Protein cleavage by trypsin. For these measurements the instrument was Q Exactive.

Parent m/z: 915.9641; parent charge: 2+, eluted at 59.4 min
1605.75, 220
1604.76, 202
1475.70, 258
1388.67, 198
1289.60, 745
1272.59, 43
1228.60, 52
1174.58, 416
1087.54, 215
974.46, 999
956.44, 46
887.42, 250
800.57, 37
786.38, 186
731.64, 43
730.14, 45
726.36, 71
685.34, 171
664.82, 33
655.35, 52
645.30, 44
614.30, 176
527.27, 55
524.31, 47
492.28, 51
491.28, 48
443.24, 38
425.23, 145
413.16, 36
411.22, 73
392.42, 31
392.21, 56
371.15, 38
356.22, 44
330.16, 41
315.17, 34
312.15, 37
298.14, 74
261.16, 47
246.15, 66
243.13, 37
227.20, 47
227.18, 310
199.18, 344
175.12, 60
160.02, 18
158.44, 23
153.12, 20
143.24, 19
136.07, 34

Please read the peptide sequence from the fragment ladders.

The precursor at m/z 915.9641, charge 2+, has a neutral mass of 1829.914 Da.

y series, C-terminal residue first, counted from water plus a proton (19.018):
y1 175.12: +156.10 = R
y(n) 527.27: +352.15 = an unread stretch
y(n) 614.30: +87.03 = S
y(n) 685.34: +71.04 = A
y(n) 786.38: +101.04 = T
y(n) 887.42: +101.04 = T
y(n) 974.46: +87.04 = S
y(n) 1087.54: +113.08 = L/I
y(n) 1174.58: +87.04 = S
y(n) 1289.60: +115.02 = D
y(n) 1388.67: +99.07 = V
y(n) 1475.70: +87.03 = S
y(n) 1604.76: +129.06 = E
From the final y ion to the full peptide (MH+): 226.16 = maybe L/I + L/I

Stepping through the b ions from the N-terminus, beginning from a proton (1.007):
b2 227.18: +226.17 = maybe L/I + L/I
b3 356.22: +129.04 = E
b4 443.24: +87.02 = S

Result: <gap 226.17>ESVDSLSTTAS<gap 352.15>R, incomplete where a mass is shown. Any L could be I.

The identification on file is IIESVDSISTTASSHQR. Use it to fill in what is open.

- II: calculated 226.168, observed 226.17
- SHQ: calculated 352.150, observed 352.15
Total: 1829.912 Da calculated, 1829.914 Da from the precursor.

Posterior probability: 0.99
Annotated peaks: y1 at 175.12, y4 at 527.27, y5 at 614.30, y6 at 685.34, y7 at 786.38, y8 at 887.42, y9 at 974.46, y10 at 1087.54, y11 at 1174.58, y12 at 1289.60, y12^2 at 645.30, y13 at 1388.67, y14 at 1475.70, y15 at 1604.76, b2 at 227.18, b3 at 356.22, b4 at 443.24, y9-H2O at 956.44, b4-H2O at 425.23, b5-H2O at 524.31, b7-H2O at 726.36, a2 at 199.18, int(IE) at 243.13, int(IES-H2O) at 312.15, int(IES) at 330.16, y15 iso1 at 1605.75